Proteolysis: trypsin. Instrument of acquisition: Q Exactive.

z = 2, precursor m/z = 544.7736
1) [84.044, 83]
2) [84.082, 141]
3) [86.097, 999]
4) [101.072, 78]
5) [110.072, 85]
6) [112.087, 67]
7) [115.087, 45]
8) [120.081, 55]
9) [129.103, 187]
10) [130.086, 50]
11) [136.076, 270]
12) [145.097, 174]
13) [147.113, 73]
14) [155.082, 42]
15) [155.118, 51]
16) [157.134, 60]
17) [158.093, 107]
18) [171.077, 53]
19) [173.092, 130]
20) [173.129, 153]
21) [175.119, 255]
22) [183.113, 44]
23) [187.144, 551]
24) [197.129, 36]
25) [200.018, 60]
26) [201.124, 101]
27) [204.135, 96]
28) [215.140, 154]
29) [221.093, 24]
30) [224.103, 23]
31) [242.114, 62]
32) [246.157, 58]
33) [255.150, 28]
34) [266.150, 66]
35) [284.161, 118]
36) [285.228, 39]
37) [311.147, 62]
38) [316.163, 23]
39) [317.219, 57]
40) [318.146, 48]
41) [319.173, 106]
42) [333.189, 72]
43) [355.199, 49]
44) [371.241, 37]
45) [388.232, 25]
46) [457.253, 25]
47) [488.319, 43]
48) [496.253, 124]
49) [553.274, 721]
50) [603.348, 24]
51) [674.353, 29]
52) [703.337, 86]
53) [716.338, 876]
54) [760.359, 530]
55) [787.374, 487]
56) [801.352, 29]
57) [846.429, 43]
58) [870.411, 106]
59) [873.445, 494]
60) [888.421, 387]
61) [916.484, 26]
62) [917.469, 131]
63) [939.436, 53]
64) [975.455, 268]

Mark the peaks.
[(175.119, "y1"), (246.157, "y2"), (333.189, "y3"), (496.253, "y4"), (553.274, "y5"), (716.338, "y6"), (787.374, "y7"), (888.421, "y8"), (975.455, "y9"), (201.124, "b2"), (158.093, "y1-NH3"), (316.163, "y3-NH3"), (870.411, "y8-H2O"), (183.113, "b2-H2O"), (284.161, "b3-H2O"), (355.199, "b4-H2O"), (173.129, "a2"), (145.097, "internal TA-CO"), (155.082, "internal TA-H2O"), (173.092, "internal TA"), (221.093, "internal YG"), (86.097, "imm(L/I)"), (112.087, "imm(R-NH3)"), (136.076, "imm(Y)")]

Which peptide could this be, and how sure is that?
LSTAYGYSAR
Posterior probability: 99%

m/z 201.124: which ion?
The ion b2 accounts for m/z 201.124: the first 2 residues (LS), charge 1+.

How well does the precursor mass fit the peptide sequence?
theoretical_mz=544.7722; error=+2.6 ppm.

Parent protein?
P83100 family protein (TPHV1_40016, A0A0B7GVL0, Treponema phagedenis), residues 115 to 124 (shared; other genes: 1).